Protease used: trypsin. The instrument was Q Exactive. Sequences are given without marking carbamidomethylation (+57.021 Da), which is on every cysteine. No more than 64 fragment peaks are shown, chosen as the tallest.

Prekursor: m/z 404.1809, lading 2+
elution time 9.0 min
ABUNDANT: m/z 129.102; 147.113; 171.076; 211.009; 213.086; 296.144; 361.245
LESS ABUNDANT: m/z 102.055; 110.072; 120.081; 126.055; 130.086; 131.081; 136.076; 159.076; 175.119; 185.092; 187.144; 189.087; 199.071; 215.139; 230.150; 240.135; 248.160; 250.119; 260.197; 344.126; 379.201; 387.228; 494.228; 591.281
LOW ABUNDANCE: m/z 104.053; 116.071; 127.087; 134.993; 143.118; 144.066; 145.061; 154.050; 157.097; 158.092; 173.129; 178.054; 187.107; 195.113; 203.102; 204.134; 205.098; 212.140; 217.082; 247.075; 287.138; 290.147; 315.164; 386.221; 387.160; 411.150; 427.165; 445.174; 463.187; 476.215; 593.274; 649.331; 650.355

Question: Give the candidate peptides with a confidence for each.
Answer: ESPDMTK, probability 0.98

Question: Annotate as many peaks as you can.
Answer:
102.055 → a1
104.053 → imm. M
129.102 → y1-H2O
130.086 → y1-NH3
147.113 → y1
189.087 → a2
199.071 → b2-H2O
217.082 → b2
230.150 → y2-H2O
248.160 → y2
287.138 → y5-H2O²⁺
296.144 → y5²⁺
344.126 → internal-PDM
379.201 → y3
411.150 → b4-H2O
445.174 → internal-PDMT
476.215 → y4-H2O
494.228 → y4
591.281 → y5

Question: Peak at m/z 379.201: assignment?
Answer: At m/z 379.201: y3, corresponding to the last 3 residues (MTK), charge 1+.

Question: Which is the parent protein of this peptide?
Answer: Nucleolysin TIAR (Tial1, P70318), residues 294 to 300.

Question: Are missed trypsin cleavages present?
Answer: No, none.